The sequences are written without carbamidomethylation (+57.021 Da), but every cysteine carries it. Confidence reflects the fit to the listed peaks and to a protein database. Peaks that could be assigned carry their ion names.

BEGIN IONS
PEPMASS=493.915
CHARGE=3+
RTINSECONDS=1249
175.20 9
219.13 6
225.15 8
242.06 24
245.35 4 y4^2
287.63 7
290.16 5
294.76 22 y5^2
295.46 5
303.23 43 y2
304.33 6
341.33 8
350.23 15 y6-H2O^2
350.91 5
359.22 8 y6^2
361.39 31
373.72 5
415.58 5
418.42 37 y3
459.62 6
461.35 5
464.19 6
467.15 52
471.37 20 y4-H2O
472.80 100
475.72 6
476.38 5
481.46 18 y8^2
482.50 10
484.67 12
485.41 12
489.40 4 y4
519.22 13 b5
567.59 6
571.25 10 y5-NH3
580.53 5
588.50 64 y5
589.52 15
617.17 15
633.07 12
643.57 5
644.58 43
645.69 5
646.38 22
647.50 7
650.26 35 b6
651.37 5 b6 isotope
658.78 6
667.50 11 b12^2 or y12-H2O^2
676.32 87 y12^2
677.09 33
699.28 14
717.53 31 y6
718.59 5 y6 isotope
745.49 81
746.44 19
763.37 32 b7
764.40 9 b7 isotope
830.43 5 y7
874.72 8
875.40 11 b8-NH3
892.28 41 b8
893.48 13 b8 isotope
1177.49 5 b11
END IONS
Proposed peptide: KGAM(+15.99)DMLEVADRK
Probability correct: 0.98
Elemental formula: C60H106N18O21S2
Theoretical neutral mass: 1478.7221 Da
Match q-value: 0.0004
Protein: R-phenyllactate dehydratase subunit alpha (fldB, A0A136WE19)
Organism: Anaerotignum neopropionicum
Measured neutral mass: 1478.723 Da
Order not shown by the fragments: G2-D5, R12-K13

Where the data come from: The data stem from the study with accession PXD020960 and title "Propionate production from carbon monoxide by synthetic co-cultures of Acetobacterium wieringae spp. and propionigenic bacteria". Organisms in this study: Acetobacterium wieringae and Anaerotignum neopropionicum DSM 3847. The sample: strain: Acetobacterium wieringae strain JM + Anaerotignum neopropionicum DSM 3847; material: cell pellet; treatment: carbon monoxide with 20 mM acetate; medium: basal medium with 1 mM formate, 0.1 g/L yeast extract, 20 mM acetate, CO/N2/CO2 (50:30:20) headspace; time: day 15; extract: SDS lysate, in-gel trypsin digest; fraction: gel slice 2. Protease for the digest: trypsin. These are CID spectra acquired on LTQ Orbitrap. Fragment m/z values are accurate only to about 0.5.